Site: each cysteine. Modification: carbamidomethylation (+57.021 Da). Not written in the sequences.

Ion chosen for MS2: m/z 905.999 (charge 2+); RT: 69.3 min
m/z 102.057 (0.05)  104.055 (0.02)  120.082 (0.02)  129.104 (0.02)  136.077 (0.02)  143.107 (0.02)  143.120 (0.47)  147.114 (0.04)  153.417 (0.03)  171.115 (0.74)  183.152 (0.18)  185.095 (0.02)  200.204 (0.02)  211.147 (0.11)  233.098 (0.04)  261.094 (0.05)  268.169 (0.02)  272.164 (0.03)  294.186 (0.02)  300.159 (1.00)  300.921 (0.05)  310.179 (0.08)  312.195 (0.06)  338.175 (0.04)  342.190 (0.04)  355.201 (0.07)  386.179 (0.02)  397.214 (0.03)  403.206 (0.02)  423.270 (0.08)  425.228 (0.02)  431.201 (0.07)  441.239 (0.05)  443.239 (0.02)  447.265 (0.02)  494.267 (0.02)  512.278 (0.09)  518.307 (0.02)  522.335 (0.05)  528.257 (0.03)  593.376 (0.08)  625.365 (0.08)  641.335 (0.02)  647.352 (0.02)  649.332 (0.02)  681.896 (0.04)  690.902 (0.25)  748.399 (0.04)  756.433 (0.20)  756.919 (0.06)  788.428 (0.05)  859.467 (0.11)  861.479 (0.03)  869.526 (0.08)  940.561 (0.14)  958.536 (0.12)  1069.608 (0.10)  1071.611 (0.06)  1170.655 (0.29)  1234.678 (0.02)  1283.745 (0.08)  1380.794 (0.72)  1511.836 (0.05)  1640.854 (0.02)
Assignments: 147.114: y_1, 310.179: y_2, 423.270: y_3, 522.335: y_4, 593.376: y_5, 756.433: y_6, 869.526: y_7, 940.561: y_8, 1069.608: y_9, 1170.655: y_10, 1283.745: y_11, 1380.794: y_12, 690.902: y_12++, 1511.836: y_13, 171.115: b_2, 300.159: b_3, 431.201: b_4, 528.257: b_5, 641.335: b_6, 129.104: y_1-H2O, 681.896: y_12-H2O++, 143.120: a_2, 272.164: a_3, 403.206: a_4, 183.152: int(PI-CO), 211.147: int(PI), 233.098: int(EM-CO), 261.094: int(EM), 294.186: int(PIT-H2O), 312.195: int(PIT), 342.190: int(MPI), 441.239: int(PITE), 443.239: int(MPIT), 447.265: int(IYAV), 512.278: int(PITEA), 625.365: int(PITEAI), 102.057: immonium E, 104.055: immonium M, 136.077: immonium Y
Peptide: GIEMPITEAIYAVLYK - 99%
Elemental formula: C85H135N17O24S; Calculated mass: 1809.9587 Da; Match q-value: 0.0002; Taxon: Carnobacterium maltaromaticum

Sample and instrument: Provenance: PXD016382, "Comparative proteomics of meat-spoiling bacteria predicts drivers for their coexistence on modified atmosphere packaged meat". The sample: material: bacterial cells; medium: meat simulation medium; time: exponential growth phase. Digestion: trypsin. Instrument = Q Exactive HF-X; fragmentation = HCD.